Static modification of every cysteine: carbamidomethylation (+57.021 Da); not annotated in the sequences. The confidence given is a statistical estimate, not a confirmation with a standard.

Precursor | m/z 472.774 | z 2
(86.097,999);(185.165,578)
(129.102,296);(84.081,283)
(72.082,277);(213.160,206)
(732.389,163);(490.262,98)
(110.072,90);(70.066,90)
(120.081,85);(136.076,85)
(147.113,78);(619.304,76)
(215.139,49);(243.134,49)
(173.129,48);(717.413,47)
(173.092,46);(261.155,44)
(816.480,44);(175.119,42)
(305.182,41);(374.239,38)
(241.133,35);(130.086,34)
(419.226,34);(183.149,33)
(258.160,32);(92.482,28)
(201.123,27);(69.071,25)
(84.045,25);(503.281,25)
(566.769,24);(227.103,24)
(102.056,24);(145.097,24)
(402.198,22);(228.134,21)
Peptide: IVLEANGTK
Probability correct: 99%
Alternatives: none
Backbone bonds with an ion: 6 of 8 | Measured neutral mass: 943.533 Da | Order not shown by the fragments: I1-V2, G7-T8
Peak annotations: imm. V at 72.082; imm. E-H2O at 84.045; imm. K-NH3 at 84.081; imm. L/I at 86.097; imm. E at 102.056; y1-H2O at 129.102; y1-NH3 at 130.086; y1 at 147.113; a2 at 185.165; b2 at 213.160; internal LE-CO at 215.139; internal LE at 243.134; y3 at 305.182; y4-NH3 at 402.198; y4 at 419.226; y5 at 490.262; y6 at 619.304; y7 at 732.389

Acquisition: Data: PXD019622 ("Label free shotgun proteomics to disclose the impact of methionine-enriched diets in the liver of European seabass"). Species of origin: Dicentrarchus labrax. Conditions of this sample: material: liver; time: 85 days of feeding. Protease for the digest: trypsin. Run on Q Exactive.